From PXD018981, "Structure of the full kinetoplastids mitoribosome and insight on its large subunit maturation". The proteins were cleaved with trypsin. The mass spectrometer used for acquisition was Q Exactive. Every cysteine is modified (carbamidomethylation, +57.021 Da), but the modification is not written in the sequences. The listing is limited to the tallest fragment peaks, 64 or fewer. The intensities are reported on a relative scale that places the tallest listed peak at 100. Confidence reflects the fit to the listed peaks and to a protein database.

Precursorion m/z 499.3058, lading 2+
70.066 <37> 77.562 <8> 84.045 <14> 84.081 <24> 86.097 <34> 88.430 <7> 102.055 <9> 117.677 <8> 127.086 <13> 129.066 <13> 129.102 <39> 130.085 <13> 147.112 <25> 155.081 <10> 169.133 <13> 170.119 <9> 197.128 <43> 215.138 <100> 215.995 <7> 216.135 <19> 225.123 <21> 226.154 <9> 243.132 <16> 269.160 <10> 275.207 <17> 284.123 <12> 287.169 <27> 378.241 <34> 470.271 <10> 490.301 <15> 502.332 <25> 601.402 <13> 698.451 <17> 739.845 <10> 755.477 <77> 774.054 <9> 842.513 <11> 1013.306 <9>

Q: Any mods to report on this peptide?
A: No.

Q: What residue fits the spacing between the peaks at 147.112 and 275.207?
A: A residue mass of 128.095, that of lysine (K), matches the observed gap of 128.095.

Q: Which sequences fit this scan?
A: EIGPVNIKK
Chance of being right: 0.99

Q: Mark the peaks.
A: 70.066 = imm P; 84.045 = imm E-H2O; 84.081 = imm K-NH3; 86.097 = imm L/I; 102.055 = a1; 127.086 = int(GP-CO); 129.102 = y1-H2O; 130.085 = y1-NH3; 147.112 = y1; 155.081 = int(GP); 169.133 = int(PV-CO); 197.128 = int(PV); 215.138 = a2; 225.123 = b2-H2O; 243.132 = b2; 275.207 = y2; 378.241 = y7++; 490.301 = p-H2O++; 502.332 = y4; 601.402 = y5; 698.451 = y6; 755.477 = y7

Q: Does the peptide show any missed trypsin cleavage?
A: Cleavage did not occur after K8; the total is 1.

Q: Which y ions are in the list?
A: y1, y2, y4, y5, y6 and y7.